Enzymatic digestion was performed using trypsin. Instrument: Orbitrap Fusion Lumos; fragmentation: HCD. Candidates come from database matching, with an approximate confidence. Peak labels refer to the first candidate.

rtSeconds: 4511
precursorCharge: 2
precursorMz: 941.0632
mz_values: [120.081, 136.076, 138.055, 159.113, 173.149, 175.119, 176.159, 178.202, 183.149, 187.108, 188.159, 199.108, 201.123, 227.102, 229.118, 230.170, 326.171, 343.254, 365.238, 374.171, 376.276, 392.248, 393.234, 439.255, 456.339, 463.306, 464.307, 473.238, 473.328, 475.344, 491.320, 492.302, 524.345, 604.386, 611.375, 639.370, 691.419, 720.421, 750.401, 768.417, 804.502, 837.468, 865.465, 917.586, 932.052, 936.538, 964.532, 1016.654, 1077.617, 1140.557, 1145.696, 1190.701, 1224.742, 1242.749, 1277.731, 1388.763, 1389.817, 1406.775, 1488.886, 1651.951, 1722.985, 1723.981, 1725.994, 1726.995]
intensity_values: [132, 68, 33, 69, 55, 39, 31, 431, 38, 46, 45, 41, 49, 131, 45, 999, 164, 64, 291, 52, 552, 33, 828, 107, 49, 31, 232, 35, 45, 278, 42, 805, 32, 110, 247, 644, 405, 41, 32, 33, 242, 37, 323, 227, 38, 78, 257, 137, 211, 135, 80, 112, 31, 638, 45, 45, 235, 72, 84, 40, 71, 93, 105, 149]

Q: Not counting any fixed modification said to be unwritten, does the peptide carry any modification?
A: Yes, list a TMT 6/10/11-plex tag on the N-terminus and a TMT 6/10/11-plex tag on K12.

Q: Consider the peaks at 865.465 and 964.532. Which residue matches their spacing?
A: For a gap of 99.067, the match is valine (V), with residue mass 99.068.

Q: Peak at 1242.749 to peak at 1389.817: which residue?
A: The observed gap, 147.068, agrees with the residue mass of phenylalanine (F), 147.068.

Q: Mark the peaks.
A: whole tag (230.17); b1 (393.23); b2 (492.30); b3 (639.37); y9 (1242.75); y1 (376.28); y4 (691.42); b5 (865.47); a1 (365.24); y2 (475.34); b6 (964.53); a3 (611.38); y5 (804.50); y10 (1389.82); a2 (464.31); y6 (917.59); b7 (1077.62); internal PEV (326.17); y7 (1016.65); imm. F (120.08); internal PE (227.10); b8 (1190.70); y3 (604.39); internal PEVL (439.26); y11 (1488.89); y8 (1145.70); a6 (936.54); b10 (1406.78); imm. Y (136.08); internal FPE (374.17); internal LS (201.12); b10-H2O (1388.76); internal EV (229.12); b9 (1277.73); internal PE-CO (199.11); prec-H2O++ (932.05); a5 (837.47); internal VFPE (473.24); y9-H2O (1224.74)

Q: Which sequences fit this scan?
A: (tmt)-YVFPEVLLSEVK(tmt) - 99%